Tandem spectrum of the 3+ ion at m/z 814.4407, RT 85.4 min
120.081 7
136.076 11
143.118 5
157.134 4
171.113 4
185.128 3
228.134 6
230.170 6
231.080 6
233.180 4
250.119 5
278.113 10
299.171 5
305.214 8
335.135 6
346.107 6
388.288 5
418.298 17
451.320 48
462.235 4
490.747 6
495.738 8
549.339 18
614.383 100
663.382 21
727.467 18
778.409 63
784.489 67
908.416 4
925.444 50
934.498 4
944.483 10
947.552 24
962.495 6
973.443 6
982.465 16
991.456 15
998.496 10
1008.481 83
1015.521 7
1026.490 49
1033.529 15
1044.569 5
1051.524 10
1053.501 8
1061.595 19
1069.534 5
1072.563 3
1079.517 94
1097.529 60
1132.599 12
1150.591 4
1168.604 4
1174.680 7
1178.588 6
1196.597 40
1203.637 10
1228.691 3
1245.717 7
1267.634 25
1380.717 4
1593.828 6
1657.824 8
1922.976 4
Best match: (tmtpro)-LMNDM(ox)TAVALNYGIYK(tmtpro)
Confidence: confident
Calculated monoisotopic mass: 2440.2991 Da
Error: +0.5 ppm
Bond coverage: 15 of 15
From protein: Heat shock protein 105 kDa (Hsph1, Q66HA8)
Position in protein: 170-185
Protein's organism: Rattus norvegicus
Order taken from the database: none
Labelled peaks: y2 = 614.383; b7-H2O = 1079.517; b6-H2O = 1008.481; y4 = 784.489; b4 = 778.409; b7 = 1097.529; b5 = 925.444; b6 = 1026.490; y1 = 451.320; b8 = 1196.597; b9 = 1267.634; y5 = 947.552; b3 = 663.382; y6 = 1061.595; b2 = 549.339; y3 = 727.467; b1 = 418.298; b7-CH4SO = 1033.529; b8-CH4SO = 1132.599; immonium Y = 136.076; a6 = 998.496; int. NY = 278.113; b9-CH4SO = 1203.637; b12 = 1657.824; cleaved tag = 305.214; y7 = 1174.680; y8 = 1245.717; b12-CH4SO = 1593.828; int. NYG = 335.135; int. LN = 228.134; b8-H2O = 1178.588; b6-CH4SO = 962.495; int. AV-CO = 143.118; int. NY-CO = 250.119; y6-NH3 = 1044.569; a7 = 1069.534; int. ALN = 299.171; a8 = 1168.604; int. AV = 171.113; int. AL-CO = 157.134; b5-NH3 = 908.416; b10 = 1380.717; int. ALNY = 462.235; y8-NH3 = 1228.691; int. AL = 185.128

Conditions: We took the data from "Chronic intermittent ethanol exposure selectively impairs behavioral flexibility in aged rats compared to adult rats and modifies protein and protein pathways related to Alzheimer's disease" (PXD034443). This sample is of Rattus norvegicus origin. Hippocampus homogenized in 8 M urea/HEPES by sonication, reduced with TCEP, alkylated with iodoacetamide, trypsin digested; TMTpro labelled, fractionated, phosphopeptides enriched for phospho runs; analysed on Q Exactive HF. Experimental condition: material: hippocampus; time: aged (70 weeks old at start); tmt mix: ethanol gavage and water gavage rats; fraction: 12. Enzymatic digestion was performed using trypsin. Acquisition was done on Q Exactive HF.